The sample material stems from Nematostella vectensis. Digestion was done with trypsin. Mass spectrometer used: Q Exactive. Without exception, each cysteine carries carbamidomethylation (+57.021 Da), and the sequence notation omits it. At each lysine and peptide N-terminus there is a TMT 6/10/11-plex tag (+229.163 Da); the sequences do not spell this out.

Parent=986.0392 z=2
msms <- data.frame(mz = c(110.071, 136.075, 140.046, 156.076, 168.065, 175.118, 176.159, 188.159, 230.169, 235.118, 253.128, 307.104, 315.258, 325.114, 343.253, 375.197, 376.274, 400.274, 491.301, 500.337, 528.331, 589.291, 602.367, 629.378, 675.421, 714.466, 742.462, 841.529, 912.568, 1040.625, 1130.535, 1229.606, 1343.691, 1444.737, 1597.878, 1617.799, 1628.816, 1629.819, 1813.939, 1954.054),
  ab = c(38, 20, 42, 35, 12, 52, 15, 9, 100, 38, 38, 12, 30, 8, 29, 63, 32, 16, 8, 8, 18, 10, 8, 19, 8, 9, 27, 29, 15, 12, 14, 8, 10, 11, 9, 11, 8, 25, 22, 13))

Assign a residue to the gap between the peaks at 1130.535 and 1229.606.
Spacing 99.071 -> valine (V), residue mass 99.068.

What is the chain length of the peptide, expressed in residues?
It has 16 residues.

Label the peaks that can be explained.
intact tag (230.169) | y(3) (375.197) | y(1) (175.118) | a(1) (315.258) | b(1) (343.253) | b(6) (841.529) | b(5) (742.462) | b(4) (629.378) | b(3) (528.331) | b(2) (400.274) | b(7) (912.568) | y(10) (1130.535) | b(8) (1040.625) | y(5) (589.291) | a(5) (714.466) | y(11) (1229.606) | a(3) (500.337) | y(15) (1628.816)

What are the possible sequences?
* IGQTLVAQVNEVDAER (0.99)

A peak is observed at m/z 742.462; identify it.
m/z 742.462: b(5), the first 5 residues (IGQTL), charge 1+.

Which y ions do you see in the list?
y1, y3, y5, y10, y11 and y15.

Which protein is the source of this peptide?
S1 motif domain-containing protein (NEMVEDRAFT_v1g244138, A7SBJ3), residues 720 to 735.

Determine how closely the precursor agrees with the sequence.
A theoretical m/z of 986.0391 puts the error at +0.1 ppm.